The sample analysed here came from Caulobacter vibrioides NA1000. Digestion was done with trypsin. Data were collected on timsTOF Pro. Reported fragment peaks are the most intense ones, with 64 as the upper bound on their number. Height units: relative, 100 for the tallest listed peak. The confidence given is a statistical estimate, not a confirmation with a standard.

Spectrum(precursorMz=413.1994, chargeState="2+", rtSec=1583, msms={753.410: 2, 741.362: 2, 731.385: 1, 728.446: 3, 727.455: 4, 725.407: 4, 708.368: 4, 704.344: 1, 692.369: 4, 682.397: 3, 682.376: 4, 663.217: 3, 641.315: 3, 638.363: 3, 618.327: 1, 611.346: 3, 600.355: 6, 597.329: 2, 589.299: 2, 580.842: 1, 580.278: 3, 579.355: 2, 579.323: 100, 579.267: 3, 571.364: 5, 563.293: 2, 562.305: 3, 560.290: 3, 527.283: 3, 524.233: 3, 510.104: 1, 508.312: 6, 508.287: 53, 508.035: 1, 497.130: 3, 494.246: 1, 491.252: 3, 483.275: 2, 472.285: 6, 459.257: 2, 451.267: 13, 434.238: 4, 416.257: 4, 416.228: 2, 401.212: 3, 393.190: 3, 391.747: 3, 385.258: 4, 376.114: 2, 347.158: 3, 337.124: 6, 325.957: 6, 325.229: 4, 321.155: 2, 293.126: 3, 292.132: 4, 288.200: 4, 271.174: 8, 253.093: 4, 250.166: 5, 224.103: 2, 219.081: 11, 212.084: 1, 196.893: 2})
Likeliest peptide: DMAGYLR
Conf.: 0.98
Modifications: none; Formula: C35H56N10O11S; Error: -1.0 ppm; Explained intensity: 55%; Backbone bonds with an ion: 4 of 6; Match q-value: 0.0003; Protein: UDP-N-acetylglucosamine--N-acetylmuramyl-(pentapeptide) pyrophosphoryl-undecaprenol N-acetylglucosamine transferase (murG, B8H091); Taxon: Caulobacter vibrioides; Observed mass: 824.384 Da; Stretches of unproven order: D1-M2, L6-R7
Ion assignments:
579.323 y5
508.287 y4
451.267 y3
219.081 a2
271.174 y2-NH3
434.238 y3-NH3
288.200 y2
491.252 y4-NH3
562.305 y5-NH3